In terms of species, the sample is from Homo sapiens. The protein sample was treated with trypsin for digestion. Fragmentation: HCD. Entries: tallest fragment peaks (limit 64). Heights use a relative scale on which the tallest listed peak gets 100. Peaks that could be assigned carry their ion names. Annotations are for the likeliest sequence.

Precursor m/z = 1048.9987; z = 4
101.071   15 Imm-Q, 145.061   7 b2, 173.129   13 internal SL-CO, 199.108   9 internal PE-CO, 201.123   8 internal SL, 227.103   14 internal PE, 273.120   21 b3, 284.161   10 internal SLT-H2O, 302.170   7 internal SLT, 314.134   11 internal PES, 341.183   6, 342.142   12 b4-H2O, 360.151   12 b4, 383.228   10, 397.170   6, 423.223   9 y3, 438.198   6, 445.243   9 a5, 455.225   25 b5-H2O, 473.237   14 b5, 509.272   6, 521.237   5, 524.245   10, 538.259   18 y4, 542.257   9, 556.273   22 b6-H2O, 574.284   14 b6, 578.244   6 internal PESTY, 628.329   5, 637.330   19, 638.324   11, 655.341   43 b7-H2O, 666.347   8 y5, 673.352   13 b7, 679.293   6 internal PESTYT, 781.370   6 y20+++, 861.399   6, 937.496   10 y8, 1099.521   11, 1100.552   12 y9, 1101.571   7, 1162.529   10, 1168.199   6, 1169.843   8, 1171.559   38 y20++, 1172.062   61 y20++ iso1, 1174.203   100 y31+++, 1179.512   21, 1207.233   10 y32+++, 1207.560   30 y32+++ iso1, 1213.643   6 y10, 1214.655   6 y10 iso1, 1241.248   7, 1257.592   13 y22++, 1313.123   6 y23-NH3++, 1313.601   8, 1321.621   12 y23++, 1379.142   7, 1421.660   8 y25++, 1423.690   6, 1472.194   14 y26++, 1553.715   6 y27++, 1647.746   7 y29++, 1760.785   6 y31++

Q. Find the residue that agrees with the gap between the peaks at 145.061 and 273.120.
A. The two peaks differ by 128.059; this matches glutamine (Q), residue mass 128.059.

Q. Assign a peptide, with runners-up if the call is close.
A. SGQSLTVPESTYTSIQGDPQRSPSSC[Carbamidomethyl]NDLYATVKDFEK
How sure: 99%